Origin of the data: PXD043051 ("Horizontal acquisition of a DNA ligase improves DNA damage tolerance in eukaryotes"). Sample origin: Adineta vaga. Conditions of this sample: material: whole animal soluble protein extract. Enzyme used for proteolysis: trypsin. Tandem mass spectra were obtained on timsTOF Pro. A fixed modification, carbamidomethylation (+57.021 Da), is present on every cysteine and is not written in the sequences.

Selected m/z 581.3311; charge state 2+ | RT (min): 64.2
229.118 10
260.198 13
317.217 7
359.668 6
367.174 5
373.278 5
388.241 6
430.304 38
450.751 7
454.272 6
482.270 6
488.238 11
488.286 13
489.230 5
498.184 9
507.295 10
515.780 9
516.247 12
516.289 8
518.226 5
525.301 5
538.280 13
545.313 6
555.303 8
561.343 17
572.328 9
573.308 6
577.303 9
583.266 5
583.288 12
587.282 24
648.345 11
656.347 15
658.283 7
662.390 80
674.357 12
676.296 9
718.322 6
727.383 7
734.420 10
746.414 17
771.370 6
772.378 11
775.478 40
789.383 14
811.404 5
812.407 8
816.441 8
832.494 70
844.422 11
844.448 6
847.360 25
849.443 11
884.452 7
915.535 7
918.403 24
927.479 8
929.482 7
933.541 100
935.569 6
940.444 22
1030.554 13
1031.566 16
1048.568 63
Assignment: IDTGLTMGLIK
Match confidence: 0.50
Could also be: IDTGLTMGLLK, probability 0.50
Neutral mass: 1160.648 Da
Peak annotations under the best match:
260.198 y2 +IK
373.278 y3 +L
430.304 y4 +G
561.343 y5 +M
662.390 y6 +T
775.478 y7 +L
388.241 y7(2+)
832.494 y8 +G
933.541 y9 +T
1048.568 y10 +D
229.118 b2 +ID
789.383 b8
915.535 y9-18
1030.554 y10-18
515.780 y10-18(2+)
482.270 b5-18
771.370 b8-18
884.452 b9-18
572.328 parent-18(2+)
1031.566 y10-18 iso1